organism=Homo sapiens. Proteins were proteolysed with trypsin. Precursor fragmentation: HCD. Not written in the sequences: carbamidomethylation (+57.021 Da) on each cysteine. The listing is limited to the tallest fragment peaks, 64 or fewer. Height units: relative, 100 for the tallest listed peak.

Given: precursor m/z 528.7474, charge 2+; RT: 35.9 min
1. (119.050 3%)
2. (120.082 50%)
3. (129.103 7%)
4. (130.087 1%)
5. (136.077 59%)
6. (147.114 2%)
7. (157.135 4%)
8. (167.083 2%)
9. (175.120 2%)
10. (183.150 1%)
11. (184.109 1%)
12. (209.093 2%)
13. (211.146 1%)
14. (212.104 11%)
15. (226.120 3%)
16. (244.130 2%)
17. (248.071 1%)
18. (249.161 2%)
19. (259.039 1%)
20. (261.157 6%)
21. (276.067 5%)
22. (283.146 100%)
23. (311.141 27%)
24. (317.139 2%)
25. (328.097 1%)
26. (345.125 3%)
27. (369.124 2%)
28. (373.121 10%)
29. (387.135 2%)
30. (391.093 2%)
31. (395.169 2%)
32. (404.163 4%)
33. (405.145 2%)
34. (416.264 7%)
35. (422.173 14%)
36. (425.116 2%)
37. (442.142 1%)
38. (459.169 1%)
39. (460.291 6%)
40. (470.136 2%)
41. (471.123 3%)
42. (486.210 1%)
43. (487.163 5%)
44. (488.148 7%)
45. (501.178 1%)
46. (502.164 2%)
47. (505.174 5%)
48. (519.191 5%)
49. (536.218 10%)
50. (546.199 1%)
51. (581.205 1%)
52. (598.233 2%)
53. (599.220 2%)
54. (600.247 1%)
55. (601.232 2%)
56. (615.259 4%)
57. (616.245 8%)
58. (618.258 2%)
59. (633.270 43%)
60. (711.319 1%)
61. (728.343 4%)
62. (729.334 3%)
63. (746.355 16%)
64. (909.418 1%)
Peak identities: 147.114 (y1), 422.173 (y3), 536.218 (y4), 633.270 (y5), 317.139 (y5++), 746.355 (y6), 909.418 (y7), 311.141 (b2), 129.103 (y1-H2O), 130.087 (y1-NH3), 244.130 (y2-H2O), 404.163 (y3-H2O), 405.145 (y3-NH3), 519.191 (y4-NH3), 616.245 (y5-NH3), 729.334 (y6-NH3), 283.146 (a2), 183.150 (LP-CO internal), 184.109 (PN-CO internal), 211.146 (LP internal), 212.104 (PN internal), 248.071 (CN(deam)-CO internal), 276.067 (CN(deam) internal), 487.163 (PNCN(deam) internal), 120.082 (imm F), 136.077 (imm Y)
Peptide: FYLPNCN(deam)K
How sure: 95%
Other possibilities: FYLPN(deam)CNK (5%)
The site of the modification is ambiguous.
Molecular formula: C48H69N11O14S | Calculated mass: 1055.4746 Da | Explained intensity: 79% | Cleavages seen: 6 of 7 | Source protein: Insulin-like growth factor-binding protein 1 (IGFBP1, P08833) | Measured neutral mass: 1055.480 Da | Residues the ladder does not order: C6-N7